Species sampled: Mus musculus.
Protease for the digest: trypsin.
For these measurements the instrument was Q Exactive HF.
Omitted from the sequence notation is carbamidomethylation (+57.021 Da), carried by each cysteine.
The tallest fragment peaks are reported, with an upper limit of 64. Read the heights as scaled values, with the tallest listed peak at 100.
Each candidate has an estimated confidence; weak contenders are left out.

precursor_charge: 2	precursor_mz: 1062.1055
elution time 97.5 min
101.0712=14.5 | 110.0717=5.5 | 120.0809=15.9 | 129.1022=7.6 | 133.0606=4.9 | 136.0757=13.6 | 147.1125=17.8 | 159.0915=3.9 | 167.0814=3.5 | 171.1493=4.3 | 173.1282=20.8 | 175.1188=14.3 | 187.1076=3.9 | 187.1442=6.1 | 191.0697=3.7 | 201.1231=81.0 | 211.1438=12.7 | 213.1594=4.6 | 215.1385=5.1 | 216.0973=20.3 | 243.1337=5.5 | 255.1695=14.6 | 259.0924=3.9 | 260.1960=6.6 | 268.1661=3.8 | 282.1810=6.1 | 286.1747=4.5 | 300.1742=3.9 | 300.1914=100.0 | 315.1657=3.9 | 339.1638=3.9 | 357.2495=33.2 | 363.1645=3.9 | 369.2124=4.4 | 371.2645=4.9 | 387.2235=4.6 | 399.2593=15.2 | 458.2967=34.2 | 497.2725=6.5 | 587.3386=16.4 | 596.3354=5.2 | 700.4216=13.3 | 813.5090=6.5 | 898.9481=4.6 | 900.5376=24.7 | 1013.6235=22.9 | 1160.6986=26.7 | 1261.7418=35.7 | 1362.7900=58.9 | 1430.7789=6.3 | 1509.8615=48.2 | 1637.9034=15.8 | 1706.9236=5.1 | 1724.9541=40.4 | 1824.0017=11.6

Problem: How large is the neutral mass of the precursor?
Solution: First m/z − 1.00728, then × 2: 2122.196 Da.

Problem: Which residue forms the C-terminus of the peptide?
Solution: That is lysine (K).

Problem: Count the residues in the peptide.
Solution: A total of 19 residues.

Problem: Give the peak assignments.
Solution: 101.07 -> Q immonium; 120.08 -> F immonium; 129.10 -> y1-H2O; 147.11 -> y1; 173.13 -> a2; 187.11 -> VS internal; 201.12 -> b2; 211.14 -> PL internal; 213.16 -> LV internal; 215.14 -> IE-CO internal; 216.10 -> SQ internal; 243.13 -> IE internal; 260.20 -> y2; 268.17 -> VVS-H2O internal; 282.18 -> b3-H2O; 286.17 -> VVS internal; 300.19 -> b3; 315.17 -> VSQ internal; 357.25 -> y3; 363.16 -> SQF internal; 371.26 -> a4; 399.26 -> b4; 458.30 -> y4; 587.34 -> y5; 596.34 -> b6-H2O; 700.42 -> y6; 813.51 -> y7; 900.54 -> y8; 1013.62 -> y9; 1160.70 -> y10; 1261.74 -> y11; 1362.79 -> y12; 1509.86 -> y13; 1637.90 -> y14; 1706.92 -> y15-H2O; 1724.95 -> y15; 1824.00 -> y16

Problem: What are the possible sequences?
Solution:
#1 SLVVSQFTTFLSLIETPLK	confident, 99%

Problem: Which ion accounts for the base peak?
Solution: For m/z 300.1914, the assignment is b3: the first 3 residues (SLV), charge 1+.